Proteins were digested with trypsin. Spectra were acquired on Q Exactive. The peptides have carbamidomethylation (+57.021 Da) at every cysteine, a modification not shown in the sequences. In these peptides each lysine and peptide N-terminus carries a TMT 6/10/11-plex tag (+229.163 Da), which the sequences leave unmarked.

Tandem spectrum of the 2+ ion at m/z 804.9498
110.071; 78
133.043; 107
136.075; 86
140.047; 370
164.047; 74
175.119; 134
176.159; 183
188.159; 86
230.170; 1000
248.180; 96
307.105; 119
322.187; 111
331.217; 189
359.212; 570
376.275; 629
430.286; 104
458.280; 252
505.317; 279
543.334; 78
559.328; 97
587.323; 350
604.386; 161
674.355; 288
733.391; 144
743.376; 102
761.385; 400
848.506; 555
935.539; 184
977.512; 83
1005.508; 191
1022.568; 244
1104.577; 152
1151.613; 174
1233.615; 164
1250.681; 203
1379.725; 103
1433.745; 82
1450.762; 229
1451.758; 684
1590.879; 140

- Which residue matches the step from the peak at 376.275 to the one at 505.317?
  The separation is 129.042, consistent with glutamate (E) at residue mass 129.043.

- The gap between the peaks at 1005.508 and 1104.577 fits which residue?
  The spacing comes out at 99.069. That corresponds to valine (V), residue mass 99.068.

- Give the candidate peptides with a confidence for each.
  EVESSPFVEK
Posterior probability: 99%

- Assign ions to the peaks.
  - 376.275: y1
- 505.317: y2
- 604.386: y3
- 848.506: y5
- 935.539: y6
- 1022.568: y7
- 1151.613: y8
- 1250.681: y9
- 359.212: b1
- 458.280: b2
- 587.323: b3
- 674.355: b4
- 761.385: b5
- 1005.508: b7
- 1104.577: b8
- 1233.615: b9
- 743.376: b5-H2O
- 331.217: a1
- 430.286: a2
- 559.328: a3
- 733.391: a5
- 977.512: a7
- 230.170: whole tag

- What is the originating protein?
  Histidine kinase/HSP90-like ATPase domain-containing protein (NEMVEDRAFT_v1g181671, A7RT97), residues 564 to 573.

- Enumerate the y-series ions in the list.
  y1, y2, y3, y5, y6, y7, y8 and y9.

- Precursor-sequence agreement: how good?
  Calculation gives m/z 804.9479, hence an error of +2.4 ppm.

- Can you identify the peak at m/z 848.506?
  That peak, m/z 848.506, is y5: the last 5 residues (PFVEK), charge 1+.